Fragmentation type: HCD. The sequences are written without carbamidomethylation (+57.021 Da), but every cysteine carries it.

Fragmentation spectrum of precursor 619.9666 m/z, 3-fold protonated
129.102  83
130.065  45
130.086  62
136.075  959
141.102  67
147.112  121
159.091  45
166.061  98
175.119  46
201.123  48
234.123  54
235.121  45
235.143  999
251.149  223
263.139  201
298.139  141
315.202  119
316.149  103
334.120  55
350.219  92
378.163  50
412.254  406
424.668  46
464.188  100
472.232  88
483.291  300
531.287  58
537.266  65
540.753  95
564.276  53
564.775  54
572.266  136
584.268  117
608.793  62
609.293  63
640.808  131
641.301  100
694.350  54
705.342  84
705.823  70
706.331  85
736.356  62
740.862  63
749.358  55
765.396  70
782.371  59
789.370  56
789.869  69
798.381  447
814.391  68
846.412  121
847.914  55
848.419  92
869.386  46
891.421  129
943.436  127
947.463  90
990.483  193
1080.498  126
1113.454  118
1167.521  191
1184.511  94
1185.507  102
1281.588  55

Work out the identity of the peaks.
147.112 (y1), 315.202 (y3), 412.254 (y4), 483.291 (y5), 814.391 (y8), 943.436 (y9), 1080.498 (y10), 540.753 (y10^2), 1167.521 (y11), 584.268 (y11^2), 640.808 (y12^2), 740.862 (y14^2), 798.381 (y15^2), 847.914 (y16^2), 263.139 (b2), 378.163 (b3), 129.102 (y1-H2O), 130.086 (y1-NH3), 201.123 (y2-NH3), 789.370 (y15-H2O^2), 789.869 (y15-NH3^2), 235.143 (a2), 298.139 (int. DSI-H2O), 316.149 (int. DSI), 136.075 (imm. Y), 848.419 (y16^2 iso1)

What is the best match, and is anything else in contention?
YVDSIISHESEDAPPAK (99%)

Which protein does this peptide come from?
Homeobox protein Hox-B9 (HOXB9, P17482), residues 11 to 27.

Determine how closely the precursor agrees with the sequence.
Expected m/z 619.9670; deviation -0.7 ppm.

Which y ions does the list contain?
y1, y3, y4, y5, y8, y9, y10, y11, y12, y14, y15 and y16.

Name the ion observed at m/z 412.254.
At m/z 412.254: y4, corresponding to the last 4 residues (PPAK), charge 1+.